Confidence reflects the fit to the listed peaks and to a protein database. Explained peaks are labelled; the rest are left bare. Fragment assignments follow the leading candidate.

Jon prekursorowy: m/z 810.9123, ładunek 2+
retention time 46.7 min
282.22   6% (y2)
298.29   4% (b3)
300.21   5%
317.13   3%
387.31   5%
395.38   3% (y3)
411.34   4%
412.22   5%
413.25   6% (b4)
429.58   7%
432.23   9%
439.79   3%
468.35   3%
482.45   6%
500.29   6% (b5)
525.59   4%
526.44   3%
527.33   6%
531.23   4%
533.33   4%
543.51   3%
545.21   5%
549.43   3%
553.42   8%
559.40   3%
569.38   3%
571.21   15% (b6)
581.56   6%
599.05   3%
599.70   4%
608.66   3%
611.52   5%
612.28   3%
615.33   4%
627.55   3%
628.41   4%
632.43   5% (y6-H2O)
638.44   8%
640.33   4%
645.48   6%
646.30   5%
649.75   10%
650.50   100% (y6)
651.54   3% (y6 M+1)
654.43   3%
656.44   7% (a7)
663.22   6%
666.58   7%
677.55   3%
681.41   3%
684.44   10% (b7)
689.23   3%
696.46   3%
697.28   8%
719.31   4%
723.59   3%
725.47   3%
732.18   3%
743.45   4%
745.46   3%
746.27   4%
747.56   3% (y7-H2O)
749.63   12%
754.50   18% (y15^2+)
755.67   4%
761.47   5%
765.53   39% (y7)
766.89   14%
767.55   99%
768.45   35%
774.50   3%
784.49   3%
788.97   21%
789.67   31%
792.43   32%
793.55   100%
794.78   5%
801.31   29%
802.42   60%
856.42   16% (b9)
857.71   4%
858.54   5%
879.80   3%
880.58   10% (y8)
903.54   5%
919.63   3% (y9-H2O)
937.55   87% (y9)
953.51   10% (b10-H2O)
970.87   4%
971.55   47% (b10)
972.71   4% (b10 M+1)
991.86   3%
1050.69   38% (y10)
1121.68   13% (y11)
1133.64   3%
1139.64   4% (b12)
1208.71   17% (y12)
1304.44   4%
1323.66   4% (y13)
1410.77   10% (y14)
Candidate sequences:
#1 LPSDSALGDDPASLTR(+6) (high, 99%)
Mods: a heavy SILAC label on R16; Explained intensity: 41%; Backbone bonds with an ion: 13 of 15; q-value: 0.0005; Protein match: Alpha-1,3-mannosyl-glycoprotein 2-beta-N-acetylglucosaminyltransferase (Mgat1, P27808); Residues: 37-52; Protein's organism: Mus musculus; Measured neutral mass: 1619.810 Da; Order not shown by the fragments: P11-A12, T15-R16

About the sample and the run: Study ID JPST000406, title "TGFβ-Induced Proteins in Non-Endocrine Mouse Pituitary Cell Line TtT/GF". The material is from Mus musculus. The sample: strain: TtT/GF; material: cultured cells; silac mix: vehicle (light) and TGFβ (heavy); fraction: fraction 1. The protein sample was treated with trypsin for digestion. Instrument | LTQ Orbitrap. Fragment masses are of low resolution, good to about 0.5 m/z.